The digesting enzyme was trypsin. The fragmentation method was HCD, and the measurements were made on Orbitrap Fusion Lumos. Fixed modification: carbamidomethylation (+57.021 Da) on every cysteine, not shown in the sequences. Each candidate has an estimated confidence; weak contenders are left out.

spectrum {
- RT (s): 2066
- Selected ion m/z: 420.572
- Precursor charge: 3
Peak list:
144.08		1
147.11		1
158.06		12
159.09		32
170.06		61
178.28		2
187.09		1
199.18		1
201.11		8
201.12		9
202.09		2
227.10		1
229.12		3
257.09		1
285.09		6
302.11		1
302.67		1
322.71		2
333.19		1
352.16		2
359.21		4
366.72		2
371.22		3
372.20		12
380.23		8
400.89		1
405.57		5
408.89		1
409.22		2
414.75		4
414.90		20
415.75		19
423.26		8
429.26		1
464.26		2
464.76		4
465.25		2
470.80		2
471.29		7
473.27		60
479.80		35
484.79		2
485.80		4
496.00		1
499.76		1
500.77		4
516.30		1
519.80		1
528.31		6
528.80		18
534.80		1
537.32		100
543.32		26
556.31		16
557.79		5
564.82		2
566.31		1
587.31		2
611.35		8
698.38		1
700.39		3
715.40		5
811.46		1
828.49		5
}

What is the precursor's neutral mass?
A neutral mass of 1258.694 Da follows from (m/z − 1.00728) × 3.

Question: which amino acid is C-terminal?
Lysine, written K.

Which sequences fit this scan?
{"WDILSRRWK": "firm, 99%"}

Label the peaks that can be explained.
mz,ion
147.11,y1 +K
333.19,y2 +W
366.72,y5(2+) +SRR
423.26,y6(2+) +L
479.80,y7(2+) +I
537.32,y8(2+) +D
302.11,b2 +WD
464.26,b7(2+)
715.40,y5-17
828.49,y6-17
414.75,y6-17(2+)
470.80,y7-18(2+)
471.29,y7-17(2+)
528.31,y8-18(2+)
528.80,y8-17(2+)
414.90,p-17(3+)
201.12,int. LS
229.12,int. DI
159.09,imm(W)